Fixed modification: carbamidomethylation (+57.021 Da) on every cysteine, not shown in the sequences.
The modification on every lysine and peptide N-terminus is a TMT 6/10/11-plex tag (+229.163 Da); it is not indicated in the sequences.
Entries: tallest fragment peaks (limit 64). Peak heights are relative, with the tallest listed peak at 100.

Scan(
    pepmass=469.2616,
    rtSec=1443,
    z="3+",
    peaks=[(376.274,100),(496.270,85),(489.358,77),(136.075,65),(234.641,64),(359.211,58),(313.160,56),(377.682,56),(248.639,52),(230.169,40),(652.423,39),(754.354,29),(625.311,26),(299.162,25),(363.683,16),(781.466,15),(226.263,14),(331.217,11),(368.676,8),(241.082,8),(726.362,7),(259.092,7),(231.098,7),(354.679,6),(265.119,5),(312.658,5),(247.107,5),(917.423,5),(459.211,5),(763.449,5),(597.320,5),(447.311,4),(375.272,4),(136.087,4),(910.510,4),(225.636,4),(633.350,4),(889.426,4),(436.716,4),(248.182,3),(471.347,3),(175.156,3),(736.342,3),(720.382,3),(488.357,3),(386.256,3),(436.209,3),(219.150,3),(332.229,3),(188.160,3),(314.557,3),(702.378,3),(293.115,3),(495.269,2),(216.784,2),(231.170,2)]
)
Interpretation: EHEEYLK, probability 0.99
Mods: only the fixed ones; Monoisotopic mass: 1404.7655 Da; Share of listed intensity explained: 79%; Source protein: DDRGK domain-containing protein 1 (DDRGK1, Q96HY6); Residues: 185-191; Organism: Homo sapiens; Observed mass: 1404.763 Da; Residues the ladder does not order: none
Peak identities: {"immonium Y": 136.075, "intact tag": 230.169, "int. EE-CO": 231.098, "int. EE-H2O": 241.082, "b2++": 248.639, "int. EE": 259.092, "b3++": 313.160, "a1": 331.217, "b1": 359.211, "b4-H2O++": 368.676, "y1": 376.274, "b4++": 377.682, "b5++": 459.211, "y2-H2O": 471.347, "y2": 489.358, "b2": 496.270, "a3": 597.320, "b3": 625.311, "y3": 652.423, "a4": 726.362, "b4-H2O": 736.342, "b4": 754.354, "y4-H2O": 763.449, "y4": 781.466, "a5": 889.426, "y5": 910.510, "b5": 917.423}

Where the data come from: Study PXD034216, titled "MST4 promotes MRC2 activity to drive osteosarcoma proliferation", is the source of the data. This sample is of Homo sapiens origin. Protein digestion was performed with trypsin. Fragmentation by HCD; spectra measured on Orbitrap Fusion.